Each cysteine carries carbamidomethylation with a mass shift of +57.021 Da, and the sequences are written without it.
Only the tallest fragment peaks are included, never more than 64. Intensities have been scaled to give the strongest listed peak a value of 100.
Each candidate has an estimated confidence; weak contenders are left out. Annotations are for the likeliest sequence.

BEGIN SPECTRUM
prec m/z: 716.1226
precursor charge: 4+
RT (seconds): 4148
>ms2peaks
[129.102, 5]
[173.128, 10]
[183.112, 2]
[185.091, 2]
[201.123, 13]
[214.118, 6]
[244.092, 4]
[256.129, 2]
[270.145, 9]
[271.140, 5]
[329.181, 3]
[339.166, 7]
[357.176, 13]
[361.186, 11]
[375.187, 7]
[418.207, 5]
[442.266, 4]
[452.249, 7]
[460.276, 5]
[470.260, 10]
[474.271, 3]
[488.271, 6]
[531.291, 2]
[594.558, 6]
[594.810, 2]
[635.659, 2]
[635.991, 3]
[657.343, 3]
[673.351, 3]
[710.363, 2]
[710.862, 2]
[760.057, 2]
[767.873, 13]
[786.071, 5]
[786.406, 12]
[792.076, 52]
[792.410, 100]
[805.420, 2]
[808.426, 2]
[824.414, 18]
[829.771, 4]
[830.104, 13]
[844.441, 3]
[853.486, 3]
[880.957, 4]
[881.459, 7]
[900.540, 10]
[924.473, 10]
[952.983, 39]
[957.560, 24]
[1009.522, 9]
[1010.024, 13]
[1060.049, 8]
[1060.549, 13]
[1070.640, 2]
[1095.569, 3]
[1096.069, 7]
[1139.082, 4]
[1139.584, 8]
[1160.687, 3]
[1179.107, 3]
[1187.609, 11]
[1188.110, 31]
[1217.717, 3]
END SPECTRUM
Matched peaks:
y7 853.486
y11²⁺ 710.363
y12²⁺ 767.873
y13²⁺ 824.414
y14²⁺ 880.957
y15²⁺ 924.473
y16²⁺ 952.983
y16³⁺ 635.659
y17²⁺ 1009.522
y17³⁺ 673.351
y18²⁺ 1060.049
y19²⁺ 1095.569
y20²⁺ 1139.082
y21²⁺ 1187.609
y21³⁺ 792.076
y22³⁺ 829.771
b2 201.123
b4 375.187
b5 488.271
b9 844.441
b2-H2O 183.112
b3-H2O 270.145
b4-H2O 357.176
b5-H2O 470.260
a2 173.128
a5 460.276
internal PS 185.091
internal DQ 244.092
internal PSA 256.129
y16³⁺ iso1 635.991
y11²⁺ iso1 710.862
y21³⁺ iso1 792.410
y14²⁺ iso1 881.459
y17²⁺ iso1 1010.024
y18²⁺ iso1 1060.549
y19²⁺ iso1 1096.069
y20²⁺ iso1 1139.584
y21²⁺ iso1 1188.110
ID: LSSSLPSATLGSLLDDQHWHSVLIER, very high
Elemental formula: C126H201N35O41 | Precursor mass error: -3.7 ppm | Bond coverage: 14 of 25 | Protein: Contactin-associated protein-like 5 (CNTNAP5, Q8WYK1) | Location: 251-276 | Precursor neutral mass: 2860.461 Da

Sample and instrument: The specimen is from Homo sapiens. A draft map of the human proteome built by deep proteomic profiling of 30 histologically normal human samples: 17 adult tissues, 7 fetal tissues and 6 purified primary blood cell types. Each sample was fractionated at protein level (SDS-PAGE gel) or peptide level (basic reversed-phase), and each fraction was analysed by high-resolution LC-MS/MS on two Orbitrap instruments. Sample conditions: clinical group: histologically normal; time: fetal; material: brain; extract: SDS-PAGE gel protein fractionation; method: gel fractionation, LTQ Orbitrap Velos; fraction: 06. Proteins were digested with trypsin. Fragmentation technique: HCD.